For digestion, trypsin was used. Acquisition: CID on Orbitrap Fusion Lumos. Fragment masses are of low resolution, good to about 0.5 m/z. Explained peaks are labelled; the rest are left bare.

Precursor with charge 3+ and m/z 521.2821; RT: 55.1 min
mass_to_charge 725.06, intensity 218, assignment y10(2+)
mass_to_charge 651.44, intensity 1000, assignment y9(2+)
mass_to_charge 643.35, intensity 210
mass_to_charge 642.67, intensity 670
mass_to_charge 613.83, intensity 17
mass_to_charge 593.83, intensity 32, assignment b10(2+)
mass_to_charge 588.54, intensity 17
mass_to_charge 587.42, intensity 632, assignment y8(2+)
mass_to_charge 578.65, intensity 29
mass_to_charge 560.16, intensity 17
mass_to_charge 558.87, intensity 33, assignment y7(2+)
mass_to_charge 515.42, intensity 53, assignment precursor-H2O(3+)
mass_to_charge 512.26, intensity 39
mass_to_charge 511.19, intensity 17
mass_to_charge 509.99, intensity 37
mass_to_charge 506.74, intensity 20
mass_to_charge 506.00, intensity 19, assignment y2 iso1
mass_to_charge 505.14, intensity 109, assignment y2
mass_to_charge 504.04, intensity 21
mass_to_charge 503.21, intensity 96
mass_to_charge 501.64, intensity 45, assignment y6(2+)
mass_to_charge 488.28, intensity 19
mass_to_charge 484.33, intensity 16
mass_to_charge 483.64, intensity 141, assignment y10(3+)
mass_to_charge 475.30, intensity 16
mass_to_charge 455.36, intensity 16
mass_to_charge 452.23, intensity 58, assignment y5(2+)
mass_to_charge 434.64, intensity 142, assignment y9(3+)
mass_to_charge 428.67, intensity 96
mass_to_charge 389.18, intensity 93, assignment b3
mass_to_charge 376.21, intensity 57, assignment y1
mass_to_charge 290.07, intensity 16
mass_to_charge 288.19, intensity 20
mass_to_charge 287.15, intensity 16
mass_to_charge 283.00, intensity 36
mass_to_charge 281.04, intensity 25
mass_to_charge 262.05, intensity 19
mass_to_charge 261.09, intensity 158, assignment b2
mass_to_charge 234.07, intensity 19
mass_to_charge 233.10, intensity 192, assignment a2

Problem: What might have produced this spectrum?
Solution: IFQGNVHNFEK[TMT6plex]
P(correct): 99%

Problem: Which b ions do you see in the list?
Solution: b2, b3 and b10.

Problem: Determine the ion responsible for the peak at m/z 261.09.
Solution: You are looking at b2 at m/z 261.09, which corresponds to the first 2 residues (IF), charge 1+.

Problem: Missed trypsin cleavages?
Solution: No site was missed.